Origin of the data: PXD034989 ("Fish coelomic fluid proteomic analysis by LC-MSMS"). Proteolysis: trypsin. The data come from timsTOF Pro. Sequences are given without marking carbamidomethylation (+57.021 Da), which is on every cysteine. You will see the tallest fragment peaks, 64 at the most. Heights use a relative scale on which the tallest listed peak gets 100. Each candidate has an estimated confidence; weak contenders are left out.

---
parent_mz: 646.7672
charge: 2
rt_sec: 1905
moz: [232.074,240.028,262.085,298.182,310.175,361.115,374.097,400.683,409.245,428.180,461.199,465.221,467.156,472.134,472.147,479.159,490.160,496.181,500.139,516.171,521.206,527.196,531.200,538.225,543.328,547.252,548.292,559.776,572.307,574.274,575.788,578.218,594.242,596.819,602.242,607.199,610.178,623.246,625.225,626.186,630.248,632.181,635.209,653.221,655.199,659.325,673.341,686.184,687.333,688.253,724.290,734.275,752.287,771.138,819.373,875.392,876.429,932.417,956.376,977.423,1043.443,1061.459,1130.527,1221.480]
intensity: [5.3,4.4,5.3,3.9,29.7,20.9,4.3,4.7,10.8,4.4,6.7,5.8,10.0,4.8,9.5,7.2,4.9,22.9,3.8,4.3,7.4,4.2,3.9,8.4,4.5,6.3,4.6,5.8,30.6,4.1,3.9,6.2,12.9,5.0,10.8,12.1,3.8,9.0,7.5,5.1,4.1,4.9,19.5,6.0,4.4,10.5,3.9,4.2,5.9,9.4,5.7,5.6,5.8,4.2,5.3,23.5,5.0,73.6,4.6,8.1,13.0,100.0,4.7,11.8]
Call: ACEGGMDYVYK
Match probability: 99%
Mods: only the fixed ones; Theoretical neutral mass: 1291.5213 Da; Explained intensity: 52%; Neutral mass: 1291.520 Da; Order not fixed by the main ion series: G5-M6, Y10-K11
Interpreted peaks: {"310.175": "y2", "409.245": "y3", "572.307": "y4", "687.333": "y5", "875.392": "y7", "932.417": "y8", "1061.459": "y9", "1221.480": "y10", "232.074": "b2", "361.115": "b3", "400.683": "y6-18(2+)", "1043.443": "y9-18", "602.242": "y10-18(2+)", "467.156": "internal GMDY"}